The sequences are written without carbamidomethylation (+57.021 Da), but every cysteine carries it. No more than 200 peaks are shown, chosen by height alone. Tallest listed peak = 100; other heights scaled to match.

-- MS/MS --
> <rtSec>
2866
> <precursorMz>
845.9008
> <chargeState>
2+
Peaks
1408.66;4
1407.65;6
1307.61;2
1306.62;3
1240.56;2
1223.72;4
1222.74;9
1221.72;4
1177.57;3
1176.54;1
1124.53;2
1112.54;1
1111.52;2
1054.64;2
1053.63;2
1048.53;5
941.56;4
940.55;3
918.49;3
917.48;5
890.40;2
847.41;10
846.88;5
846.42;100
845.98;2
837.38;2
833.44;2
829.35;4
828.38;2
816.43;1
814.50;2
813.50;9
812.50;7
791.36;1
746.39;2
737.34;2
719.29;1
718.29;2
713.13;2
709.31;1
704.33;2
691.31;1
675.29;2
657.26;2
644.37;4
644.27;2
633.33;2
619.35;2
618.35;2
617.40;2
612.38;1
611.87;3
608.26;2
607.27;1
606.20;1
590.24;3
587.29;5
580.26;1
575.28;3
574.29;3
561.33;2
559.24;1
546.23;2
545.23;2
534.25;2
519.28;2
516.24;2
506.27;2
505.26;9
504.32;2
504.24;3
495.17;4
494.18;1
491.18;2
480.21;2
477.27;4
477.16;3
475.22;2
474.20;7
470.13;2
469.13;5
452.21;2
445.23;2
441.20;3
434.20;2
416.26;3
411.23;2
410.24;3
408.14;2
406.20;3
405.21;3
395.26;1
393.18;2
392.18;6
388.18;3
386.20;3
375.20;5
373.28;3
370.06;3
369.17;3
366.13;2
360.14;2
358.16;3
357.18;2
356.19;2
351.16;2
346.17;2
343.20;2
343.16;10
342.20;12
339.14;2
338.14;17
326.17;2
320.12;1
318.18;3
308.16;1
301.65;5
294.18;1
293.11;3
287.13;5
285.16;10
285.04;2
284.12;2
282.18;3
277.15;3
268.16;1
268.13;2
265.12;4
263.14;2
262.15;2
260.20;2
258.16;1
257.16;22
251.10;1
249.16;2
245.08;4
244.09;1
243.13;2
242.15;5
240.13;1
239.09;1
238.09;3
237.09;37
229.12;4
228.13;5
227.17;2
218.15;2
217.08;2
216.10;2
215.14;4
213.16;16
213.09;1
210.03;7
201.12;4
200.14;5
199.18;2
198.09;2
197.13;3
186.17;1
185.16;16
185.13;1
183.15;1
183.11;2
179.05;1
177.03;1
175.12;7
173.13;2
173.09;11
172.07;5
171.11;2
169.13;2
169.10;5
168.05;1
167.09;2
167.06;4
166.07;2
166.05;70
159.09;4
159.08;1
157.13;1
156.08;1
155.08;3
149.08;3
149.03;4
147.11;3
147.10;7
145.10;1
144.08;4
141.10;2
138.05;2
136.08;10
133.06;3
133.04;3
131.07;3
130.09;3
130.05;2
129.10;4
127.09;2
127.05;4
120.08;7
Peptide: IVEYLQSYDEITAM[Oxidation], 99%
Modified residues: oxidation on M14
Calculated mass: 1689.7808 Da
Precursor mass error: +3.7 ppm
Matched intensity: 30%
Bond coverage: 10 of 13
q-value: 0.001
Protein: Sarcoplasmic/endoplasmic reticulum calcium ATPase 1 (Atp2a1, Q8R429)
Position in protein: 687-700
Species: Mus musculus
Specificity: one end was not made by the enzyme
Order not fixed by the main ion series: I1-V2, Q6-S7, Y8-D9
Explained peaks:
166.05  y1 +M[Oxidation]
237.09  y2 +A
338.14  y3 +T
213.16  b2 +IV
342.20  b3 +E
505.26  b4 +Y
618.35  b5 +L
833.44  b7 +QS
1111.52  b9 +YD
1240.56  b10 +E
173.09  y2-CH4SO
320.12  y3-H2O
185.16  a2
477.27  a4
837.38  prec-NH3 2+
358.16  int DEI
366.13  int SYD
388.18  int EYL-H2O
392.18  int VEY
405.21  int YLQ
406.20  int EYL
408.14  int YDE
495.17  int SYDE
534.25  int EYLQ
136.08  imm. Y
167.06  y1 13C
186.17  a2 13C
238.09  y2 13C
339.14  y3 13C
343.20  b3 13C
506.27  b4 13C

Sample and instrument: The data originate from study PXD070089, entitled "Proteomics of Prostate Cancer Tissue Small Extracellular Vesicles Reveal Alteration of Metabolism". Organism: Mus musculus. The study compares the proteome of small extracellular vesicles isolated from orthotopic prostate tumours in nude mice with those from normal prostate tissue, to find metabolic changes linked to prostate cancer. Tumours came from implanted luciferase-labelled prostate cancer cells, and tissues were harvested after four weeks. Experimental condition: material: prostate tissue small extracellular vesicles; extract: ultracentrifugation with iodixanol density cushion. Proteolysis was carried out with trypsin. Run on Q Exactive HF, fragmented with HCD.